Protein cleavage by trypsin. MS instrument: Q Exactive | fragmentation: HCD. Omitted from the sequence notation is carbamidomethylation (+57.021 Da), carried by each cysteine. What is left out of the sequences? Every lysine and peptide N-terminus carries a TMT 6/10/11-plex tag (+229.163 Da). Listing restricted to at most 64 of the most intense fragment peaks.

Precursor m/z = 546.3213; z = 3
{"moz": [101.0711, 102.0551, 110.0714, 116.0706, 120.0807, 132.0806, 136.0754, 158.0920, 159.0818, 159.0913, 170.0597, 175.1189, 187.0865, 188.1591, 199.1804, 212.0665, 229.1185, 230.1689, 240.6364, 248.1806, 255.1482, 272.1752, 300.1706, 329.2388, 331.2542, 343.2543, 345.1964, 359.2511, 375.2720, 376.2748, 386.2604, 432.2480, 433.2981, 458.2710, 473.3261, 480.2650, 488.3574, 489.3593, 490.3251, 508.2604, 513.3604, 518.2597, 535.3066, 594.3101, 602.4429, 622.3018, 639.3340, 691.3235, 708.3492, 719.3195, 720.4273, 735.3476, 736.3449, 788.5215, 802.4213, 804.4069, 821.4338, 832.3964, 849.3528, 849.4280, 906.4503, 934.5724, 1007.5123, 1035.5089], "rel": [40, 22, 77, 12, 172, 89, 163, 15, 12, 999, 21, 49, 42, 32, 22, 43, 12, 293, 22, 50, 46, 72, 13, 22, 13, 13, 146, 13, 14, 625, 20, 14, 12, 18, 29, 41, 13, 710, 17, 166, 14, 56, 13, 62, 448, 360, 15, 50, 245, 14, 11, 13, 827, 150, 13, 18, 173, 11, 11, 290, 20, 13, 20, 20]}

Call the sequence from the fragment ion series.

Converting the precursor at m/z 546.3213 (3+) to neutral mass gives 1635.942 Da.

The y-ion series, read from the C-terminus, with a start of 19.018 (water plus a proton):
y1 376.2748: +357.2570 = K(+229.16)
y2 489.3593: +113.0845 = L/I
y3 602.4429: +113.0836 = L/I
y4 788.5215: +186.0786 = W
How far from the last y ion to MH+? 848.43 = a gap, not read here

The b series goes from the N-terminus, and its starting value is a proton (1.007):
b1 345.1964: +344.1891 = D with the terminal +229.16
b2 508.2604: +163.0640 = Y
b3 622.3018: +114.0414 = N
b4 736.3449: +114.0431 = N
b5 849.4280: +113.0831 = L/I
b6 1035.5089: +186.0809 = W
Subtracting water and the last b ion from MH+: 583.43 = a gap, not read here

For the matched peptide, DYNNLWIIK, the calculated mass is 1635.939 Da. Note that the steps do not separate L from I.

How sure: firm
Fragment ions:
W immonium: 159.09
b4: 736.34
y2: 489.36
y1: 376.27
y3: 602.44
b3: 622.30
cleaved tag: 230.17
b5: 849.43
a4: 708.35
a5: 821.43
b2: 508.26
Y immonium: 136.08
y4: 788.52
b1: 345.20
internal-LW-CO: 272.18
a3: 594.31
a2: 480.27
a6: 1007.51
b6: 1035.51
b4-NH3: 719.32
internal-LW: 300.17
y1-NH3: 359.25
b5-NH3: 832.40